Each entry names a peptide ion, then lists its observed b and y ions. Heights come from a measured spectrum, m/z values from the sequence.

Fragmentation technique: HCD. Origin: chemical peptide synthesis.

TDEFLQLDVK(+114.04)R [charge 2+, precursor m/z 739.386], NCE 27
175.119 100 y1
217.082 220 b2
346.124 420 b3
417.257 120 y2
436.751 20 y6++
493.193 350 b4
493.293 50 y7++
516.325 160 y3
566.827 60 y8++
606.277 190 b5
631.352 569 y4
688.862 30 y10++
734.336 120 b6
744.436 649 y5
847.420 60 b7
872.495 999 y6
962.447 40 b8
985.579 609 y7
1132.647 220 y8
1261.690 70 y9
1303.653 30 b10

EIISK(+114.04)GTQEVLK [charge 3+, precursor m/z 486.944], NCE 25
147.113 230 y1
243.134 290 b2
260.197 110 y2
359.211 80 y6++
488.308 130 y4
508.790 430 y8++
552.306 999 y9++
608.848 709 y10++
616.366 230 y5
717.414 110 y6
774.436 470 y7

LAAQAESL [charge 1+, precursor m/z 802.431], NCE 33
132.102 71 y1
185.128 999 b2
219.134 341 y2
256.166 599 b3
348.177 35 y3
384.224 540 b4
419.214 59 y4
455.261 435 b5
547.272 82 y5
584.304 153 b6
618.309 47 y6
671.336 71 b7

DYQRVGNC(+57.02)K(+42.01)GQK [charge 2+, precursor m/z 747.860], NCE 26
147.113 120 y1
275.171 20 y2
279.098 20 b2
332.193 150 y3
502.298 50 y4
563.257 120 b4
608.814 80 y10++
610.777 30 b10++
662.326 150 b5
674.807 20 b11++
690.346 999 y11++
719.347 50 b6
776.372 20 y6
833.390 200 b7
932.462 110 y8
993.421 70 b8
1088.563 50 y9
1163.526 150 b9
1216.621 20 y10
1220.548 110 b10
1348.606 170 b11

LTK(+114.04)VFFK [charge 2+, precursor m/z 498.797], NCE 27
147.113 320 y1
215.139 350 b2
294.181 320 y2
391.732 120 y5++
441.250 350 y3
442.255 539 y6++
457.277 110 b3
540.318 370 y4
556.345 60 b4
703.414 110 b5
782.456 999 y5
850.482 130 b6
883.504 819 y6

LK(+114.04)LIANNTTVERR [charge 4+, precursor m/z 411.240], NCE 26
166.114 30 y2++
175.119 40 y1
280.169 20 y4++
330.693 110 y5++
331.220 40 y2
356.229 150 b2
381.217 200 y6++
438.238 380 y7++
469.313 310 b3
495.260 579 y8++
510.290 40 y12+++
530.778 999 y9++
542.311 20 b9++
582.397 140 b4
587.320 210 y10++
643.862 140 y11++
653.434 80 b5
767.477 20 b6

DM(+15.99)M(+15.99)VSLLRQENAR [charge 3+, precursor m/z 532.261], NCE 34
175.119 90 y1
246.156 20 y2
263.070 280 b2
360.199 50 y3
387.204 80 y6++
410.105 110 b3
443.746 120 y7++
489.242 30 y4
500.288 170 y8++
509.173 10 b4
543.804 999 y9++
593.339 769 y10++
617.300 40 y5
666.856 400 y11++

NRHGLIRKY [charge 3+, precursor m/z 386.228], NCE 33
182.081 999 y1
204.609 726 b3++
233.119 303 b4++
271.151 363 b2
310.176 696 y2
408.210 242 b3
424.254 242 b7++
465.232 545 b4
466.277 182 y3
488.302 182 b8++
578.316 272 b5
579.361 908 y4
749.467 333 y6

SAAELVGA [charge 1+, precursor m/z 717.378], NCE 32
147.076 20 y2
159.076 70 b2
230.114 140 b3
246.145 60 y3
359.156 609 b4
359.229 80 y4
472.240 999 b5
571.309 370 b6
628.330 50 b7

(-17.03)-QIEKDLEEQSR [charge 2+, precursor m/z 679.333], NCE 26
175.119 140 y1
225.123 80 b2
262.151 200 y2
354.166 40 b3
390.210 330 y3
482.261 90 b4
502.754 849 y8++
519.252 569 y4
567.275 320 y9++
597.288 669 b5
623.817 10 y10++
648.295 729 y5
710.372 260 b6
761.379 689 y6
839.415 110 b7
876.406 999 y7
968.457 50 b8
1004.501 120 y8
1096.516 20 b9
1133.543 30 y9
1183.548 10 b10

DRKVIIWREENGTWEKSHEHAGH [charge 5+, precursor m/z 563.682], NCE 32
156.077 999 y1
200.619 10 b3++
211.101 130 y4++
213.098 260 y2
250.153 50 b4++
272.135 30 b2
275.622 70 y5++
284.135 240 y3
306.695 130 b5++
344.152 100 y6++
363.237 50 b6++
387.668 160 y7++
400.230 140 b3
406.520 140 y10+++
421.194 220 y4
440.202 50 y11+++
451.715 330 y8++
459.209 50 y12+++
480.597 100 b11+++
499.299 180 b4
499.604 120 b12+++
516.236 370 y9++
533.286 30 b13+++
550.237 110 y5
598.849 30 b9++
609.276 549 y10++
612.383 200 b5
635.286 20 y16+++
659.800 60 y11++
663.370 180 b10++
687.296 100 y6
688.311 80 y12++
697.312 300 y17+++
720.391 190 b11++
748.902 490 b12++
755.722 60 b18+++
772.702 70 y19+++
774.328 180 y7
798.737 40 b19+++
799.426 340 b13++
892.466 90 b14++
902.423 60 y8
956.987 50 b15++

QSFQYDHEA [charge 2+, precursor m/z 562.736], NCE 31
216.098 200 b2
356.156 460 y3
363.166 330 b3
455.190 110 y7++
471.183 490 y4
518.212 120 b8++
634.247 999 y5
762.305 310 y6
909.374 390 y7
996.406 180 y8

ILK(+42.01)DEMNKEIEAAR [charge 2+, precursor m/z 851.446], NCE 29
175.119 80 y1
227.175 90 b2
246.156 60 y2
317.193 130 y3
397.281 170 b3
446.236 140 y4
512.308 70 b4
559.320 140 y5
595.795 100 y10++
641.350 20 b5
653.309 90 y11++
688.362 180 y6
738.362 999 y12++
772.391 20 b6
794.904 599 y13++
816.457 110 y7
930.500 190 y8
1061.541 230 y9
1143.571 70 b9
1190.583 190 y10
1256.656 30 b10
1305.610 470 y11
1475.716 180 y12